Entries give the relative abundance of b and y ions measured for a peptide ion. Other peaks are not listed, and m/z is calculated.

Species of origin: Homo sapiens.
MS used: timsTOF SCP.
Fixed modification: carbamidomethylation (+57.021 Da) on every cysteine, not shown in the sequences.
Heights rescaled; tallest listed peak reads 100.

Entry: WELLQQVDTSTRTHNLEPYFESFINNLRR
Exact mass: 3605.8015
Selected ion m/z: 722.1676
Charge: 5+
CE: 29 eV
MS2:
316.129=90 b_2
542.297=100 b_4
729.878=92 y_11²⁺
778.404=92 y_12²⁺
779.897=81 b_13²⁺
956.489=75 y_15²⁺

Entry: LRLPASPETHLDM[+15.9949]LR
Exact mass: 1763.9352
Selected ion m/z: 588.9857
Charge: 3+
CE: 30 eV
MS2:
270.192=52 b_2
400.708=74 y_6²⁺
435.238=45 y_3
451.232=100 y_7²⁺
483.274=51 b_9²⁺
550.265=60 y_4
551.804=70 b_10²⁺
564.279=94 y_9²⁺
608.346=80 b_11²⁺
638.398=65 b_6
663.349=93 y_5
665.859=57 b_12²⁺
691.840=47 y_12²⁺
864.494=36 b_8
901.456=8 y_7
965.541=70 b_9

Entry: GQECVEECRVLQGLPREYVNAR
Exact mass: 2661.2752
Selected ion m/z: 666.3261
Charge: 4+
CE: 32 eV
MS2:
315.130=100 b_3
475.161=32 b_4
574.229=7 b_5
587.820=42 y_10²⁺
622.331=50 y_5
651.849=34 y_11²⁺
708.391=35 y_12²⁺
757.926=47 y_13²⁺
1117.611=30 y_9

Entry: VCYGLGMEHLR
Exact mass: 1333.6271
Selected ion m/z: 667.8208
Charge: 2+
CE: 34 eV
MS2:
260.106=40 b_2
288.203=24 y_2
423.170=23 b_3
425.262=31 y_3
480.191=43 b_4
554.305=28 y_4
593.275=9 b_5
650.297=6 b_6
685.345=18 y_5
742.366=100 y_6
781.337=4 b_7
855.451=22 y_7
910.380=4 b_8
912.472=76 y_8
1047.439=5 b_9
1075.535=50 y_9
1160.523=4 b_10
1235.566=6 y_10

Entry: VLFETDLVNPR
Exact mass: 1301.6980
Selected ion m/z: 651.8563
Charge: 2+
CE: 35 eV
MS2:
213.160=71 b_2
360.228=61 b_3
386.215=100 y_3
485.283=32 y_4
489.271=41 b_4
590.318=34 b_5
598.367=44 y_5
705.345=6 b_6
713.394=38 y_6
814.442=65 y_7
818.429=26 b_7
943.484=38 y_8
1090.553=32 y_9

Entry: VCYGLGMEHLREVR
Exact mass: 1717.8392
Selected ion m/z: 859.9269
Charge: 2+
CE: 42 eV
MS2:
260.106=59 b_2
274.187=64 y_2
403.230=30 y_3
480.191=82 b_4
672.415=46 y_5
809.474=66 y_6
910.380=100 b_8

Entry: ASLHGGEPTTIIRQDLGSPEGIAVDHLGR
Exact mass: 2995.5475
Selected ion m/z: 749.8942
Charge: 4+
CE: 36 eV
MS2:
299.159=100 y_5²⁺
345.224=91 y_3
409.219=59 b_4
466.241=32 b_5
582.312=60 y_11²⁺
597.310=27 y_5
652.305=9 b_7
696.379=37 y_6
767.416=71 y_7
917.476=42 b_18²⁺
1030.524=73 b_20²⁺
1163.617=43 y_11

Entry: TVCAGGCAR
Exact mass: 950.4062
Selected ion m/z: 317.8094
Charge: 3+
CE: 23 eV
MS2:
246.156=95 y_2
361.154=32 b_3
406.187=96 y_3
463.208=100 y_4
520.230=59 y_5
751.297=41 y_7

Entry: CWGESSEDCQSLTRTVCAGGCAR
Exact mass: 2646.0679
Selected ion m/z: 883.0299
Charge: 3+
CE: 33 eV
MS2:
347.117=87 b_2
404.139=77 b_3
520.230=47 y_5
533.181=59 b_4
848.838=41 b_14²⁺
906.401=69 y_16²⁺
970.922=53 y_17²⁺
1057.954=88 y_19²⁺
1150.986=100 y_21²⁺

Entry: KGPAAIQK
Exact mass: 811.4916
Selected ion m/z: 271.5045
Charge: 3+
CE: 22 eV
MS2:
275.171=80 y_2
354.214=51 b_4
388.255=100 y_3
425.251=94 b_5
459.293=79 y_4

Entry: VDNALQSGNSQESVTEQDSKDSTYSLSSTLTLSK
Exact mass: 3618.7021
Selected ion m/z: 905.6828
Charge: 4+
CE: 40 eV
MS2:
215.103=35 b_2
234.145=36 y_2
329.146=8 b_3
347.229=9 y_3
375.224=24 y_7²⁺
400.183=29 b_4
418.740=17 y_8²⁺
448.277=39 y_4
475.282=3 y_9²⁺
513.267=43 b_5
518.798=22 y_10²⁺
561.361=12 y_5
600.330=18 y_11²⁺
641.325=26 b_6
662.408=14 y_6
728.357=19 b_7
749.440=44 y_7
836.472=100 y_8
859.446=17 y_16²⁺
899.422=12 b_9
916.960=37 y_17²⁺
949.556=22 y_9
980.989=18 y_18²⁺
986.454=15 b_10
1036.589=23 y_10
1045.510=26 y_19²⁺
1059.483=21 b_20²⁺
1096.034=19 y_20²⁺
1116.996=26 b_21²⁺
1145.568=25 y_21²⁺
1189.084=21 y_22²⁺
1199.652=6 y_11
1211.036=14 b_23²⁺
1292.568=9 b_24²⁺
1300.699=3 y_12
1336.084=19 b_25²⁺
1429.655=12 b_14

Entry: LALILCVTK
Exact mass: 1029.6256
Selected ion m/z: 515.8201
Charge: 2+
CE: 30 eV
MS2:
248.160=59 y_2
507.260=100 y_4
620.344=65 y_5
733.428=43 y_6
846.512=58 y_7
917.549=11 y_8